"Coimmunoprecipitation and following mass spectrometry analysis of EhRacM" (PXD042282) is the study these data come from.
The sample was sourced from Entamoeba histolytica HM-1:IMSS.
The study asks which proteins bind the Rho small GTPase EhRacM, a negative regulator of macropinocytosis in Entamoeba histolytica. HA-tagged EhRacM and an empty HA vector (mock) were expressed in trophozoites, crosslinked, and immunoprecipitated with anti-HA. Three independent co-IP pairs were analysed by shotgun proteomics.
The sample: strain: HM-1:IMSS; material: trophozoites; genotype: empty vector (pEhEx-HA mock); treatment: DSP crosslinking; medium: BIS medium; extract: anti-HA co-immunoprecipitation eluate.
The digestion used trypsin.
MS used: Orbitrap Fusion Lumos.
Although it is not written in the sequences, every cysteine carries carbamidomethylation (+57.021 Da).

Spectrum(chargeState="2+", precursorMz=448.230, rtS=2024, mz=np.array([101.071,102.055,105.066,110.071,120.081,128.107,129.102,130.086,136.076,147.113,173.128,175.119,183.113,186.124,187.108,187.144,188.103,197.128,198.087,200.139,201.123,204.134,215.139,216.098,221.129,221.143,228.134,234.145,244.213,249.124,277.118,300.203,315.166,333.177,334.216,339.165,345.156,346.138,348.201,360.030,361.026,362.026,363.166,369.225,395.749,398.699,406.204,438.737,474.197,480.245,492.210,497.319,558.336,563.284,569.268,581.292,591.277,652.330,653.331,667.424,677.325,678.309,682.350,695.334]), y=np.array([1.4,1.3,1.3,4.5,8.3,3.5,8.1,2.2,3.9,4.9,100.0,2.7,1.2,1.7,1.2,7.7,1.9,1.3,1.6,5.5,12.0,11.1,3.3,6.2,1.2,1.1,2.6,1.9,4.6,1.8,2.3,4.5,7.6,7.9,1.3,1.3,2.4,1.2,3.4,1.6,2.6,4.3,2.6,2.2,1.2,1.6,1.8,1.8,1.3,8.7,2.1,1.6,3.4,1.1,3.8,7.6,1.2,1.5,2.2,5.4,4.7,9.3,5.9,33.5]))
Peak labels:
- 147.113: y1 +K
- 204.134: y2 +G
- 333.177: y3 +E
- 480.245: y4 +F
- 581.292: y5 +T
- 695.334: y6 +N
- 201.123: b2 +SI
- 315.166: b3 +N
- 563.284: b5 +TF
- 129.102: y1-H2O
- 130.086: y1-NH3
- 186.124: y2-H2O
- 187.108: y2-NH3
- 677.325: y6-H2O
- 678.309: y6-NH3
- 339.165: y6-H2O 2+
- 183.113: b2-H2O
- 173.128: a2
- 188.103: int(NT-CO)
- 198.087: int(NT-H2O)
- 200.139: int(IN-CO)
- 216.098: int(NT)
- 221.129: int(TF-CO)
- 228.134: int(IN)
- 249.124: int(TF)
- 277.118: int(FE)
- 345.156: int(NTF-H2O)
- 363.166: int(NTF)
- 492.210: int(NTFE)
- 102.055: immonium E
- 120.081: immonium F
Best match: SINTFEGK, probability 0.99
Modified residues: none; Matched intensity: 74%; Source protein: 90 kDa heat shock protein, putative (EHI_163480, C4M3S9); Order not shown by the fragments: S1-I2